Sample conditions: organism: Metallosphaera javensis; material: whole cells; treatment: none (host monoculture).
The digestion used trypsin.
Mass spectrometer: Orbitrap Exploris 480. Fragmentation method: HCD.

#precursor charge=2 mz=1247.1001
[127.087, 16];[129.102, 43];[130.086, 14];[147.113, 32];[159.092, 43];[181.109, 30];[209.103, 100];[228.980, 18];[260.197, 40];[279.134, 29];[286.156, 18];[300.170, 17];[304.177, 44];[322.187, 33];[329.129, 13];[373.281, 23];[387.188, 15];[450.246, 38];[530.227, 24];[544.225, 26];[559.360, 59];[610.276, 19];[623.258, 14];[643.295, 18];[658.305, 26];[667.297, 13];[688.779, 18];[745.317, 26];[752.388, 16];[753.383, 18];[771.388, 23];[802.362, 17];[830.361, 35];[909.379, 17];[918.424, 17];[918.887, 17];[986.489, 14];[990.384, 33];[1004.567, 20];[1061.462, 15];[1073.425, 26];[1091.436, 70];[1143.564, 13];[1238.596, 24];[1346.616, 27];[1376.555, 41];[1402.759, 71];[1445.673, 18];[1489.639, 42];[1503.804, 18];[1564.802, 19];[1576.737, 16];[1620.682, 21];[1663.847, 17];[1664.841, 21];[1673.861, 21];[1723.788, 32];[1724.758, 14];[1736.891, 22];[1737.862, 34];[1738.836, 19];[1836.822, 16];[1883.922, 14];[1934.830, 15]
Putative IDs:
- HALQC[+57.0215]GYC[+57.0215]TPGMIMQSVWLLK (almost certain)
Modified residues: carbamidomethylation on C5 and carbamidomethylation on C8 | Chemical formula: C110H173N29O29S4 | Calculated mass: 2492.1837 Da | Share of listed intensity explained: 69% | Bond coverage: 16 of 20 | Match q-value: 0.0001 | Measured neutral mass: 2492.186 Da | Order not fixed by the main ion series: H1-A2, P10-G11, Q15-V17
Identified fragments:
- 129.102: y1-H2O
- 130.086: y1-NH3
- 147.113: y1
- 159.092: Imm-W
- 181.109: a2
- 209.103: b2
- 260.197: y2
- 286.156: internal VW
- 300.170: internal WL
- 304.177: b3-H2O
- 322.187: b3
- 373.281: y3
- 450.246: b4
- 559.360: y4
- 610.276: b5
- 623.258: b11²⁺
- 658.305: internal PGMIMQ
- 667.297: b6
- 688.779: b12²⁺
- 745.317: b13²⁺
- 802.362: a7
- 830.361: b7
- 909.379: b16-H2O²⁺
- 990.384: b8
- 1004.567: y8
- 1073.425: b9-H2O
- 1091.436: b9
- 1238.596: parent-NH3²⁺
- 1376.555: b12
- 1402.759: y12
- 1489.639: b13
- 1503.804: y13
- 1620.682: b14
- 1663.847: y14
- 1664.841: y14 13C
- 1883.922: y16
- 1934.830: b17